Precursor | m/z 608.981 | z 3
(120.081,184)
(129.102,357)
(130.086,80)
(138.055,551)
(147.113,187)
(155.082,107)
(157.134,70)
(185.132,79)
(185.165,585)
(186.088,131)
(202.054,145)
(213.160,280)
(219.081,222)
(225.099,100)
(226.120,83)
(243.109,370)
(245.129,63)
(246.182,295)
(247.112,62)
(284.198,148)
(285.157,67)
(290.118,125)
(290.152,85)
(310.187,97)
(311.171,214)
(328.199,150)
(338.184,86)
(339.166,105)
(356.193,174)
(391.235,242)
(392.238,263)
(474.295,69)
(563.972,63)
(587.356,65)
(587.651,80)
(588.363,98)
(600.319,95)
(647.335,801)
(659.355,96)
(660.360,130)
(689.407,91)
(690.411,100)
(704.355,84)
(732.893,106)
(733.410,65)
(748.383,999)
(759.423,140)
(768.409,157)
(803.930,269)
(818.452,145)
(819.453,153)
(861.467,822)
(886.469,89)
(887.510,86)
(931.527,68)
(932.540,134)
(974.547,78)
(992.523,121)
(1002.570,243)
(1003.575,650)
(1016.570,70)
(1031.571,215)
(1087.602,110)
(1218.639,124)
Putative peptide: AM(+15.99)AAFVMAEKVADIDVK [99%]
Modifications: oxidation on M2
Formula: C80H133N19O25S2
Explained intensity: 25%
Cleavages seen: 13 of 16
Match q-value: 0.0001
Observed mass: 1823.921 Da
Stretches of unproven order: A1-M2, A12-D13, I14-D15
Ions assigned: 120.08 (imm(F)), 129.10 (y1-H2O), 130.09 (y1-NH3), 147.11 (y1), 155.08 (b2-CH4SO), 219.08 (b2), 226.12 (b3-CH4SO), 246.18 (y2), 290.12 (b3), 474.30 (y4), 587.65 (prec-CH4SO+++), 659.36 (y12++), 660.36 (y6), 732.89 (y13++), 759.42 (y7), 768.41 (y14++), 803.93 (y15++), 887.51 (y8), 1016.57 (y9), 1087.60 (y10), 1218.64 (y11)

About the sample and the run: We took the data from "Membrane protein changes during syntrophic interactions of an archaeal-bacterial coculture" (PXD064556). Species in the dataset: Nitratidesulfovibrio vulgaris str. Hildenborough and Methanococcus maripaludis S2. The sample: treatment: monoculture; material: whole cells; medium: CCMA medium, anaerobic, 37 °C; time: stationary phase. Protease for the digest: trypsin. For these measurements the instrument was Orbitrap Exploris 480 and fragmentation was done by HCD.